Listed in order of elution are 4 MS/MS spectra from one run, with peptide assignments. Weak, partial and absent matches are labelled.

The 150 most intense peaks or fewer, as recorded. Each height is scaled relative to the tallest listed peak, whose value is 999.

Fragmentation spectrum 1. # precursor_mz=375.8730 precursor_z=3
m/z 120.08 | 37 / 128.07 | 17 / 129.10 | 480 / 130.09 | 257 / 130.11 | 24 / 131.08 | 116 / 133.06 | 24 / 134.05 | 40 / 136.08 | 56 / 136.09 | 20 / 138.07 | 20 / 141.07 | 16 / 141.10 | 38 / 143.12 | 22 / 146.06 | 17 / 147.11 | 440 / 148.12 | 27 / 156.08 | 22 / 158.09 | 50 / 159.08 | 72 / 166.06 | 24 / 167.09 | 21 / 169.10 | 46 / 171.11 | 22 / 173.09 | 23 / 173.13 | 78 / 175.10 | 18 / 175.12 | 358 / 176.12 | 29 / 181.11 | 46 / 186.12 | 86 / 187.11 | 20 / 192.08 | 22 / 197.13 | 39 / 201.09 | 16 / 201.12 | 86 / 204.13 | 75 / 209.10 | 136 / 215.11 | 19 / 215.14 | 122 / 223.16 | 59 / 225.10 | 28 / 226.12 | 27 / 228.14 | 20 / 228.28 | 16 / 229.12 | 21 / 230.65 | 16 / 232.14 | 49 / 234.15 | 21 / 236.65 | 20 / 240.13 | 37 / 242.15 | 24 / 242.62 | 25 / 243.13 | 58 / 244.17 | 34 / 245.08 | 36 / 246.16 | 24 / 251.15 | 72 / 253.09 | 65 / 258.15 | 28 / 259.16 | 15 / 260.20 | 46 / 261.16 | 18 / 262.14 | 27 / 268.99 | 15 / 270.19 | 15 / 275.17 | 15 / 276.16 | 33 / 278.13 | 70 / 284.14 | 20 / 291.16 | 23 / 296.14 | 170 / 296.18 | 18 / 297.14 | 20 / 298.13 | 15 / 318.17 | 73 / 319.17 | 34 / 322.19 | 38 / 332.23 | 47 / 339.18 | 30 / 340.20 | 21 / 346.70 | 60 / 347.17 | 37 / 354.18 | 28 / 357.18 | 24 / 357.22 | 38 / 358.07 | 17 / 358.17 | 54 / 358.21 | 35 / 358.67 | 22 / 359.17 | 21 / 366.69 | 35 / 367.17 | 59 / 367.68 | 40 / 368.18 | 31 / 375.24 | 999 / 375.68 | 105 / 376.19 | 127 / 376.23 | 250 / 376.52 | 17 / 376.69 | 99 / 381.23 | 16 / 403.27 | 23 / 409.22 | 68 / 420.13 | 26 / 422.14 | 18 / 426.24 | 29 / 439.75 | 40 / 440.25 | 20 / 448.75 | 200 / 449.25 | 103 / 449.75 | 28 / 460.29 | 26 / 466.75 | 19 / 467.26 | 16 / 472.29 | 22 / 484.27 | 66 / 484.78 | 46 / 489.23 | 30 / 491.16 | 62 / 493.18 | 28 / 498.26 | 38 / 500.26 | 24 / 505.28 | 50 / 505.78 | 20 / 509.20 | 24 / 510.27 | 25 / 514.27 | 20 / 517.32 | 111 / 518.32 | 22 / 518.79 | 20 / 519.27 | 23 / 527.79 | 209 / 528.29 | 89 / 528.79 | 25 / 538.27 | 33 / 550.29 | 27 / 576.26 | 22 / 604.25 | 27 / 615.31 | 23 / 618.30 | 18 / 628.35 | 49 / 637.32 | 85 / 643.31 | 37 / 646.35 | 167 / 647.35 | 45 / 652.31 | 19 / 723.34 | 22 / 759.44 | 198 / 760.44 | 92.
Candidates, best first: {"ASAHLEGGAK(+57.02)K": "70%", "something else": "30%"}
Fragment matches:
147.11,y1 +K
332.23,y2 +K(+57.02)
403.27,y3 +A
460.29,y4 +G
230.65,y4(2+)
517.32,y5 +G
259.16,y5(2+)
646.35,y6 +E
759.44,y7 +L
448.75,y8(2+) +H
484.27,y9(2+) +A
527.79,y10(2+) +S
159.08,b2 +AS
367.17,b4 +AH
723.34,b8
129.10,y1-18
130.09,y1-17
628.35,y6-18
439.75,y8-18(2+)
518.79,y10-18(2+)
519.27,y10-17(2+)
141.07,b2-18
131.08,a2
339.18,a4
278.13,internal SAH-18
296.14,internal SAH
322.19,internal AHL
357.18,internal LEGG
409.22,internal SAHL
130.11,y1-18 iso1
148.12,y1 iso1
297.14,internal SAH iso1
440.25,y8-18(2+) iso1
449.25,y8(2+) iso1
449.75,y8(2+) iso2
484.78,y9(2+) iso1
518.32,y5 iso1
528.29,y10(2+) iso1
528.79,y10(2+) iso2
647.35,y6 iso1
760.44,y7 iso1

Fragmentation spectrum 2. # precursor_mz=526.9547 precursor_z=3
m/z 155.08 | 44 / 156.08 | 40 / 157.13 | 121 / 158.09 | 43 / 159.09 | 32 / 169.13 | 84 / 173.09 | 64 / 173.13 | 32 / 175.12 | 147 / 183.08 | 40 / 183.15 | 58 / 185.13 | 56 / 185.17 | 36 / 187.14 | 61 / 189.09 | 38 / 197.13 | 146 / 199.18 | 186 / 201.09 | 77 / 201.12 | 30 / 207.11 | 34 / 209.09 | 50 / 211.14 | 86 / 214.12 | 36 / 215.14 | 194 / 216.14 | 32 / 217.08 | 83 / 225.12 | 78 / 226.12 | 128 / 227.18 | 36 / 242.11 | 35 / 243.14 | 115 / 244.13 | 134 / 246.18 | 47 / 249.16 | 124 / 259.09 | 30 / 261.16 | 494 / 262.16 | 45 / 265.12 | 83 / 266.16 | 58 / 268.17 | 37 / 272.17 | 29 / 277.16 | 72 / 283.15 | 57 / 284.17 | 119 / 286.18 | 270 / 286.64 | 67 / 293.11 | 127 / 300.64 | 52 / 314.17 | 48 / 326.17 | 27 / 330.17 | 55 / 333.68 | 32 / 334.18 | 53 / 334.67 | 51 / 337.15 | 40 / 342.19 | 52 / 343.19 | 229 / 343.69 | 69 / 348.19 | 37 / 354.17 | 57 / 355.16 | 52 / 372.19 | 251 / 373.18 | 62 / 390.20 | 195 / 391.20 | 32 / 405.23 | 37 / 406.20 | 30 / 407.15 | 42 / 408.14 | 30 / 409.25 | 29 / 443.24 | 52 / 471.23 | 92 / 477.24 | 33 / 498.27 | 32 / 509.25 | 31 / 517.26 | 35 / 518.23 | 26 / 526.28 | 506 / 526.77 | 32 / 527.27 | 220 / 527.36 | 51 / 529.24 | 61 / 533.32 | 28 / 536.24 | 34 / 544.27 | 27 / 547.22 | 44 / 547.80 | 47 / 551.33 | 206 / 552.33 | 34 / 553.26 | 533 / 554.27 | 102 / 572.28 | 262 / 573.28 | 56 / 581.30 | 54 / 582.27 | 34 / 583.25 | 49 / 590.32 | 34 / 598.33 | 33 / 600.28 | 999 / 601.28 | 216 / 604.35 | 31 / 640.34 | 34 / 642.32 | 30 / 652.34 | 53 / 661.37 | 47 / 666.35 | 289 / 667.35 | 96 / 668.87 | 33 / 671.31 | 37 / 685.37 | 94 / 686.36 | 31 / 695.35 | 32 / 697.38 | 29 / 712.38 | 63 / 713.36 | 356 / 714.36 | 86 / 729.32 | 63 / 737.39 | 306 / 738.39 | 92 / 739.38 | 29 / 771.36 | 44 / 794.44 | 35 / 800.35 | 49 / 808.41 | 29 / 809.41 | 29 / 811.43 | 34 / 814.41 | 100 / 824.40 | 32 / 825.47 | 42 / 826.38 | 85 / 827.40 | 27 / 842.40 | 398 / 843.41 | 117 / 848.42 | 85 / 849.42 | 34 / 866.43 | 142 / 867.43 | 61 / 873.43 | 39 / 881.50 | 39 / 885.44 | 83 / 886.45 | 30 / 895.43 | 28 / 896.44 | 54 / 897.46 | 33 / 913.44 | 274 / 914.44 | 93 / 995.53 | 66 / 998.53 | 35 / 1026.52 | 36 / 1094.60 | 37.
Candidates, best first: {"(+42.01)-LSEIVNSKDPAVHK": "40%", "something else": "60%"}
Fragment matches:
284.17,y2 +HK
551.33,y5 +PAV
666.35,y6 +D
333.68,y6(2+)
794.44,y7 +K
881.50,y8 +S
995.53,y9 +N
498.27,y9(2+)
1094.60,y10 +V
547.80,y10(2+)
604.35,y11(2+) +I
668.87,y12(2+) +E
712.38,y13(2+) +S
243.14,b2 +(+42.01)-LS
266.16,y2-18
225.12,b2-18
354.17,b3-18
215.14,a2
552.33,y5 iso1
667.35,y6 iso1

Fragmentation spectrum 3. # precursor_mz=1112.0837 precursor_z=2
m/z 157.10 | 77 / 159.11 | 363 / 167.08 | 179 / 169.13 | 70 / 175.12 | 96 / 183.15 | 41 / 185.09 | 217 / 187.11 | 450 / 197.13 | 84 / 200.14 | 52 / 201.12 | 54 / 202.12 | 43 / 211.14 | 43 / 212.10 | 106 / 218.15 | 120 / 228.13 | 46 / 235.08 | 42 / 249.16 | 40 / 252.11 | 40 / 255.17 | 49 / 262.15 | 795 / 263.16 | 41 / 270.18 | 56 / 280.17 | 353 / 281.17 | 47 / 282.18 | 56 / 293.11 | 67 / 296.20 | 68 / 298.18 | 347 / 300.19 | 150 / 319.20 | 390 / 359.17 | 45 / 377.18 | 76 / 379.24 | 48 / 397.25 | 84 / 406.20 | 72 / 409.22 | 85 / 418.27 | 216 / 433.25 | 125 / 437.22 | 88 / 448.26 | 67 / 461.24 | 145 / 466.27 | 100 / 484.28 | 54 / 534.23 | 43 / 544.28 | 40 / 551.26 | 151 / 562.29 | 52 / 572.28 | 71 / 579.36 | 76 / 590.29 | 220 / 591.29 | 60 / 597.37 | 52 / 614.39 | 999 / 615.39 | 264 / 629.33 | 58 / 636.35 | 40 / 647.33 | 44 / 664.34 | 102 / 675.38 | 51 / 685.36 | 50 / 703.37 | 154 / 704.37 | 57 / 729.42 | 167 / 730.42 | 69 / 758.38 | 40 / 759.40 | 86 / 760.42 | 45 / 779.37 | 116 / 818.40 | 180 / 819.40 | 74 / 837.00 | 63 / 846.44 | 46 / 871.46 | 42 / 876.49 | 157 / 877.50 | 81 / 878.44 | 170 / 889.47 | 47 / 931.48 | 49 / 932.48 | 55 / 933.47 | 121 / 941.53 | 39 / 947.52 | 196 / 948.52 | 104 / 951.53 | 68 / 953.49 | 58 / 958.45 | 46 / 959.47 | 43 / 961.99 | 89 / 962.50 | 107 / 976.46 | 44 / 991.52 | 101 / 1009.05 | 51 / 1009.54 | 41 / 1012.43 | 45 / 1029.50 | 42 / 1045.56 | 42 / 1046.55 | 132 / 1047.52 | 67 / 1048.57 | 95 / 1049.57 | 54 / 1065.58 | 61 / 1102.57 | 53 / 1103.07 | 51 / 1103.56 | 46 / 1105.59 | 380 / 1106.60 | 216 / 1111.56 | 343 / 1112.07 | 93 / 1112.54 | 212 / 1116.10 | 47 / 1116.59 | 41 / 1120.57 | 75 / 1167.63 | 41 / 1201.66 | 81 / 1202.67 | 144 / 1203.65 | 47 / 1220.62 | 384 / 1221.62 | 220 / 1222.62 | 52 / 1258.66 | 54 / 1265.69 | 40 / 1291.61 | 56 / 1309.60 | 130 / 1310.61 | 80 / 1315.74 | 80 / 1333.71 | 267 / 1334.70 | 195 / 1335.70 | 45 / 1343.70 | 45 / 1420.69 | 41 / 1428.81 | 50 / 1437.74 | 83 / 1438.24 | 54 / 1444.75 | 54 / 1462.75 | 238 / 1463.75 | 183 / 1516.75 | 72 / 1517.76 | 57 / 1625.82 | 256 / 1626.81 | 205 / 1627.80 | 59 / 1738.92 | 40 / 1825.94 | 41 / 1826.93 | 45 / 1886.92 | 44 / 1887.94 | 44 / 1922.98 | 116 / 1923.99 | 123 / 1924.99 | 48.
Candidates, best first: {"SVLPSLYELDGTAFDPVVTAK at M+1": "99%"}
PTMs: none
Explained intensity: 62%
Bonds covered: 17 of 20
From protein: Adenosine deaminase (ADGF, A7BEX8)
Fragment matches:
218.15,y2 +AK
319.20,y3 +T
418.27,y4 +V
614.39,y6 +PV
729.42,y7 +D
876.49,y8 +F
947.52,y9 +A
1048.57,y10 +T
1105.59,y11 +G
1220.62,y12 +D
1333.71,y13 +L
1462.75,y14 +E
1625.82,y15 +Y
1825.94,y17 +SL
1922.98,y18 +P
961.99,y18(2+)
187.11,b2 +SV
300.19,b3 +L
397.25,b4 +P
484.28,b5 +S
597.37,b6 +L
889.47,b8 +YE
200.14,y2-18
201.12,y2-17
1444.75,y14-18
953.49,y18-17(2+)
1009.54,y19-18(2+)
282.18,b3-18
379.24,b4-18
466.27,b5-18
871.46,b8-18
159.11,a2
1102.57,parent-18(2+)
157.10,internal PS-28
167.08,internal PS-18
169.13,internal PV-28
183.15,internal LP-28
185.09,internal PS
197.13,internal PV
211.14,internal LP
280.17,internal LPS-18
293.11,internal YE
296.20,internal PVV
298.18,internal LPS
377.18,internal GTAF
406.20,internal LYE
461.24,internal PSLY
590.29,internal PSLYE
703.37,internal PSLYEL
281.17,internal LPS-18 iso1
591.29,internal PSLYE iso1
615.39,y6 iso1
704.37,internal PSLYEL iso1
730.42,y7 iso1
877.50,y8 iso1
948.52,y9 iso1
962.50,y18(2+) iso1
1049.57,y10 iso1
1103.07,parent-18(2+) iso1
1103.56,parent-18(2+) iso2
1106.60,y11 iso1
1221.62,y12 iso1
1222.62,y12 iso2
1334.70,y13 iso1
1335.70,y13 iso2
1463.75,y14 iso1
1626.81,y15 iso1
1627.80,y15 iso2
1826.93,y17 iso1
1923.99,y18 iso1
1924.99,y18 iso2

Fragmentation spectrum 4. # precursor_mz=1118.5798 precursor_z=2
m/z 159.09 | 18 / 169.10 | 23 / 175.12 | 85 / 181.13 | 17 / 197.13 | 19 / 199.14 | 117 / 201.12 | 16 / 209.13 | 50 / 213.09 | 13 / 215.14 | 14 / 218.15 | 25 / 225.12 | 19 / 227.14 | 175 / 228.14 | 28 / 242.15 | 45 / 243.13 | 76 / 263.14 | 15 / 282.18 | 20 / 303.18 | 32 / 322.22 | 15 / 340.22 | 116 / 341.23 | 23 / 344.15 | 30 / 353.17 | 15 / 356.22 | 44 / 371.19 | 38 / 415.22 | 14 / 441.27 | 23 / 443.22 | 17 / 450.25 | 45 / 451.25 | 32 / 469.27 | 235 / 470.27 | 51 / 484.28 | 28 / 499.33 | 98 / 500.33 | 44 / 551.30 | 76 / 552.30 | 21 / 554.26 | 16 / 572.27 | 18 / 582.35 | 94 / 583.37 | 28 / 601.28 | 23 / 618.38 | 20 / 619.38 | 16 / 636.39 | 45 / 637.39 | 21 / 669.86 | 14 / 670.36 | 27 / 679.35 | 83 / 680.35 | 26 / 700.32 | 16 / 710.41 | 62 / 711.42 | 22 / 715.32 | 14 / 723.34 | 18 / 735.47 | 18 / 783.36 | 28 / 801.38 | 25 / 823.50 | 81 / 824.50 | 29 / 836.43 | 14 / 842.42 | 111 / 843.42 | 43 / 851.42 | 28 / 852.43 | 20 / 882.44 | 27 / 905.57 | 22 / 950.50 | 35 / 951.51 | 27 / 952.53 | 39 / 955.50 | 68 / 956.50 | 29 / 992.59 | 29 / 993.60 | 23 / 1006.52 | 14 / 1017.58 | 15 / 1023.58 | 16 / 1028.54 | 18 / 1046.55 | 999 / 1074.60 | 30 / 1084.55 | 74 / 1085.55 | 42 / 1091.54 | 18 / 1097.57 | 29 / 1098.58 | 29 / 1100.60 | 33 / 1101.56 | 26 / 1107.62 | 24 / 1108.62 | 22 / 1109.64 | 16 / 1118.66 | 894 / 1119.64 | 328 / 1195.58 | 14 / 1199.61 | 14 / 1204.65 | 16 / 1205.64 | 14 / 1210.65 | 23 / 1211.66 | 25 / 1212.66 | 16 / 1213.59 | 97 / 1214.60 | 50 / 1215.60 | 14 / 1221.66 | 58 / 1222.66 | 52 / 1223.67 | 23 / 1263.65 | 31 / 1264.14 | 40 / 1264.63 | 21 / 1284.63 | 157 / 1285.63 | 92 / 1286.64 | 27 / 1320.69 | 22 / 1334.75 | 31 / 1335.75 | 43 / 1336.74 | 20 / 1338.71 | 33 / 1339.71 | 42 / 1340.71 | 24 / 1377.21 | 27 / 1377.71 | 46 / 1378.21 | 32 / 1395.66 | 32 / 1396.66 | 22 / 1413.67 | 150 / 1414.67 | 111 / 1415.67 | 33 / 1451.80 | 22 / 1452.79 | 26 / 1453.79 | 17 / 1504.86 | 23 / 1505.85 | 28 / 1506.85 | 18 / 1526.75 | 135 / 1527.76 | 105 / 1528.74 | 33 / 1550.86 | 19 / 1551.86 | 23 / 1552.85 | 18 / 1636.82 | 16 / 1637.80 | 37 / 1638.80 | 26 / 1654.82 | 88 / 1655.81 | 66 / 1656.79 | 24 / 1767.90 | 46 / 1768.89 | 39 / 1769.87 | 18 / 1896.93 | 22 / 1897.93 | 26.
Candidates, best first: {"(+42.01)-ALLELQLEAEELYQTFQR": "85%", "something else": "15%"}
PTMs: acetylation on the N-terminus
Explained intensity: 45%
Bonds covered: 16 of 17
Fragment matches:
175.12,y1 +R
303.18,y2 +Q
450.25,y3 +F
551.30,y4 +T
679.35,y5 +Q
842.42,y6 +Y
955.50,y7 +L
1084.55,y8 +E
1213.59,y9 +E
1284.63,y10 +A
1413.67,y11 +E
1526.75,y12 +L
1654.82,y13 +Q
1767.90,y14 +L
1896.93,y15 +E
227.14,b2 +(+42.01)-AL
340.22,b3 +L
469.27,b4 +E
582.35,b5 +L
710.41,b6 +Q
823.50,b7 +L
952.53,b8 +E
1023.58,b9 +A
1195.58,y9-18
1395.66,y11-18
1637.80,y13-17
209.13,b2-18
1263.65,b11-18
199.14,a2
441.27,a4
215.14,internal LE-28
225.12,internal LE-18
242.15,internal LQ
243.13,internal LE
356.22,internal LLE
371.19,internal ELQ
443.22,internal LEAE
484.28,internal LELQ
341.23,b3 iso1
470.27,b4 iso1
552.30,y4 iso1
680.35,y5 iso1
711.42,b6 iso1
824.50,b7 iso1
843.42,y6 iso1
956.50,y7 iso1
1085.55,y8 iso1
1214.60,y9 iso1
1215.60,y9 iso2
1285.63,y10 iso1
1286.64,y10 iso2
1396.66,y11-18 iso1
1414.67,y11 iso1
1415.67,y11 iso2
1527.76,y12 iso1
1638.80,y13-17 iso1
1655.81,y13 iso1
1768.89,y14 iso1
1897.93,y15 iso1

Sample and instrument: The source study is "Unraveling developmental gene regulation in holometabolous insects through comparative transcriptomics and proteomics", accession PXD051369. Derived from Bombyx mori. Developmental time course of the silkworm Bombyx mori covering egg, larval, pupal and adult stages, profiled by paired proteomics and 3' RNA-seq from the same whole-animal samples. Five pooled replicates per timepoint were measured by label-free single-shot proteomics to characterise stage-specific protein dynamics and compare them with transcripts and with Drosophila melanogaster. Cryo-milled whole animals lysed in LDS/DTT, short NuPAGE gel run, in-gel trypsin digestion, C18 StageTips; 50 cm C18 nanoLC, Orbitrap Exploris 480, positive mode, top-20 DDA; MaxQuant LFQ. Conditions of this sample: material: whole animal; time: pupa, day 3 post-pupation; stage: pupa. Peptides were produced with trypsin as the protease. These are HCD spectra acquired on Orbitrap Exploris 480.